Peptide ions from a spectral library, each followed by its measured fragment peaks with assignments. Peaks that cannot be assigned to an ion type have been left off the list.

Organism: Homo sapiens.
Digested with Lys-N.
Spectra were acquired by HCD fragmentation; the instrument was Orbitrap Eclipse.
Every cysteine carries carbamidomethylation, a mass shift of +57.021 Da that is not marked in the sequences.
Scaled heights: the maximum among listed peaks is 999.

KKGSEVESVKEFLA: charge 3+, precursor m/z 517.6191
120.080: 797 F immonium,
129.102: 999 b2(2+),
315.184: 95 b6(2+),
423.221: 69 b8(2+),
444.247: 88 int ESVK,
530.289: 149 b5,
592.320: 142 b11-H2O(2+),
601.326: 277 b11(2+),
607.345: 127 y5,
629.359: 144 b6,
666.348: 170 b12-NH3(2+),
674.857: 419 b12(2+),
731.408: 102 b13(2+),
758.400: 113 b7,
793.439: 110 y7,
845.437: 165 b8,
944.512: 216 b9,
1072.586: 94 b10
Chance of being right: 0.99